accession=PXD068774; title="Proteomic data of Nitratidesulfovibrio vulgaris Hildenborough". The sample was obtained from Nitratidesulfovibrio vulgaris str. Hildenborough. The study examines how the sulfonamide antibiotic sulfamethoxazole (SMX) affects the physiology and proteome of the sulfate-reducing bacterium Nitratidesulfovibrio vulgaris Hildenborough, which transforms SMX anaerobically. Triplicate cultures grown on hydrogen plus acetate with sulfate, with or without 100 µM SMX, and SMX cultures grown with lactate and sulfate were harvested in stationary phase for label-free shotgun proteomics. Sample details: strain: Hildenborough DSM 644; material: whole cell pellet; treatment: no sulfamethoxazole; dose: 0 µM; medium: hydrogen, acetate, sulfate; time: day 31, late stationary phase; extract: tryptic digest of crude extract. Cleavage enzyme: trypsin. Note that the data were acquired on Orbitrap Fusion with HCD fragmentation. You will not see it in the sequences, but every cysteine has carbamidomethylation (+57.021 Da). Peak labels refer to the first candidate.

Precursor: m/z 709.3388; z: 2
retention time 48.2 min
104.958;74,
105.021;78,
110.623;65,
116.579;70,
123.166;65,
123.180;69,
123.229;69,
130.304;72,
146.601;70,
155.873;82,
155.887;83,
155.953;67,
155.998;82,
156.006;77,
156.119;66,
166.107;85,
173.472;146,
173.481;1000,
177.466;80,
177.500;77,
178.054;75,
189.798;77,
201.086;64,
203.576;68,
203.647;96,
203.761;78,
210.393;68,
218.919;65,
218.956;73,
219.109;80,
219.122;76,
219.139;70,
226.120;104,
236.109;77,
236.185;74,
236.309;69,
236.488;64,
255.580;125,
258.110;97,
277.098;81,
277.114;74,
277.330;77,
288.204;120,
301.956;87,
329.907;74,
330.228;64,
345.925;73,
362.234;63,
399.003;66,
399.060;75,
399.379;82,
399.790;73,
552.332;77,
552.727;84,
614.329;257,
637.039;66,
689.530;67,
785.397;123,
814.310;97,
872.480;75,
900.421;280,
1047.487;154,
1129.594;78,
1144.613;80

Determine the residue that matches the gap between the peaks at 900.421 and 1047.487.
The observed gap, 147.066, agrees with the residue mass of phenylalanine (F), 147.068.

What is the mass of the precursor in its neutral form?
It is 1416.663 Da, since (m/z − 1.00728) × 2 gives that value.

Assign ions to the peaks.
[(288.204, "y2+"), (614.329, "y5+"), (785.397, "y7+"), (900.421, "y8+"), (1047.487, "y9+"), (258.110, "b2+")]

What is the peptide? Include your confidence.
EQLFDGNPNDIR
Confidence: confident, 99%

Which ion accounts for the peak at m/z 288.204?
Assignment for m/z 288.204: y2+, i.e. the last 2 residues (IR), charge 1+.

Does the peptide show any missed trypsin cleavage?
There are none.

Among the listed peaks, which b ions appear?
b2.